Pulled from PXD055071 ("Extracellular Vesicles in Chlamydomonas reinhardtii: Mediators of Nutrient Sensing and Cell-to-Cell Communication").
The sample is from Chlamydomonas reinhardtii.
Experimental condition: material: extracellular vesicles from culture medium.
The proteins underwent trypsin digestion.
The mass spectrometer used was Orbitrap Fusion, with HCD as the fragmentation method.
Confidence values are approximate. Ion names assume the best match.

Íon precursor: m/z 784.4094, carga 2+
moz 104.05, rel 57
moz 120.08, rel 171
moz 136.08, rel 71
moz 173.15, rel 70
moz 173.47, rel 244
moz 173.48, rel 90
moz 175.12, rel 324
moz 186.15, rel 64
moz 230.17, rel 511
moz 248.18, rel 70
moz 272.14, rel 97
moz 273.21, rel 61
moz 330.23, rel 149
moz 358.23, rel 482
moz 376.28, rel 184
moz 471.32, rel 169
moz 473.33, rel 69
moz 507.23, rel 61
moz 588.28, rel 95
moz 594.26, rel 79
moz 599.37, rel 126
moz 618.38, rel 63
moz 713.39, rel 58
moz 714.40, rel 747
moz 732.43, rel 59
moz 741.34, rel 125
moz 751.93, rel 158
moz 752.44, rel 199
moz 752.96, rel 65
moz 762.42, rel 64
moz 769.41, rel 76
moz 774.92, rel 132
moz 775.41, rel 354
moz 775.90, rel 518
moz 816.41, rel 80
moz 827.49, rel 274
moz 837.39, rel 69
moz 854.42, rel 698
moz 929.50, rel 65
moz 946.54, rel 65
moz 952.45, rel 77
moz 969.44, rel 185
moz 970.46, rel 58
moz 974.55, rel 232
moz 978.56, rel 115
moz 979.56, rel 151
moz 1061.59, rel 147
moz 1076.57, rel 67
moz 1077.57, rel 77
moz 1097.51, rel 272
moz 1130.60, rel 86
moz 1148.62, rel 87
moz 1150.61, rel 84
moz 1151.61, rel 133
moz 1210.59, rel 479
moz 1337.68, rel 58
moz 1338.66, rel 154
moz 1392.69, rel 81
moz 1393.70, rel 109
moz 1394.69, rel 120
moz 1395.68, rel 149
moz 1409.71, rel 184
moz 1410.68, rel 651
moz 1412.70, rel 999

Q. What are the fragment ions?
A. 175.12 = y1; 507.23 = y4; 594.26 = y5; 741.34 = y6; 854.42 = y7; 969.44 = y8; 1097.51 = y9; 1210.59 = y10; 358.23 = b1; 471.32 = b2; 599.37 = b3; 714.40 = b4; 827.49 = b5; 974.55 = b6; 1061.59 = b7; 1148.62 = b8; 1393.70 = b10; 272.14 = y2-17; 837.39 = y7-17; 1130.60 = b8-18; 330.23 = a1; 775.41 = parent-18^2; 775.90 = parent-17^2; 104.05 = Imm-M; 120.08 = Imm-F; 230.17 = cleaved tag

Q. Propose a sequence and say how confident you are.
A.
1. [TMT6plex]-QLQDLFSSMNR (secure, 99%)

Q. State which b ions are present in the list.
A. b1, b2, b3, b4, b5, b6, b7, b8 and b10.

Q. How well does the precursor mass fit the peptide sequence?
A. Theoretical m/z = 784.4086, thus error = +1.0 ppm.

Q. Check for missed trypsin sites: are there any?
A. Count: 0.

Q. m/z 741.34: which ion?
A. The peak at m/z 741.34 belongs to y6, i.e. the last 6 residues (FSSMNR), charge 1+.